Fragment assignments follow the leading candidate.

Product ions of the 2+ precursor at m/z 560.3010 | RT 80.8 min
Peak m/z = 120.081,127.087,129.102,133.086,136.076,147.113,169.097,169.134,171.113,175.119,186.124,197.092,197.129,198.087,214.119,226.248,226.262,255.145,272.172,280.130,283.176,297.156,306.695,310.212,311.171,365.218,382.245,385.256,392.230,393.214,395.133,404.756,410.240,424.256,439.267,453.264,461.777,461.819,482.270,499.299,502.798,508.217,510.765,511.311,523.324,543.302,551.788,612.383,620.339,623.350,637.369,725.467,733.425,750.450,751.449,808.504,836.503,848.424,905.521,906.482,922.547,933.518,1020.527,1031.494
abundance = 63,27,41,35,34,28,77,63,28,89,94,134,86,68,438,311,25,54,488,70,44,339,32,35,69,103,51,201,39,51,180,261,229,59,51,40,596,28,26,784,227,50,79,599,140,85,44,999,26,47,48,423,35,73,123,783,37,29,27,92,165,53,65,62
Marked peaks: 175.119 (y1), 272.172 (y2), 385.256 (y3), 499.299 (y4), 612.383 (y5), 306.695 (y5++), 725.467 (y6), 906.482 (y7), 1020.527 (y8), 510.765 (y8++), 214.119 (b2), 395.133 (b3), 508.217 (b4), 848.424 (b7), 255.145 (y2-NH3), 482.270 (y4-NH3), 808.504 (y7-H3PO4), 404.756 (y7-H3PO4++), 922.547 (y8-H3PO4), 461.777 (y8-H3PO4++), 197.092 (b2-NH3), 297.156 (b3-H3PO4), 410.240 (b4-H3PO4), 523.324 (b5-H3PO4), 637.369 (b6-H3PO4), 750.450 (b7-H3PO4), 186.124 (a2), 511.311 (p-H3PO4++), 551.788 (p-NH3++)
Candidate: VNT(+79.97)LLNLPR
ID confidence: firm
Close rivals: nothing close
PTMs: phosphorylation on T3; Elemental formula: C46H83N14O16P; Theoretical neutral mass: 1118.5849 Da; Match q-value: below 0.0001; Neutral mass: 1118.587 Da

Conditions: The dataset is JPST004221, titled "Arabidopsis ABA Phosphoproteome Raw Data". The material is from Arabidopsis thaliana. The study tracks how the Arabidopsis phosphoproteome responds to abscisic acid over time in shoots and roots. Two-week-old wild-type Col-0 seedlings were treated with 50 µM ABA for 0, 15, 30 and 90 min, with three independent biological replicates per condition. Protease used: trypsin. The fragmentation method was HCD, and the measurements were made on Q Exactive.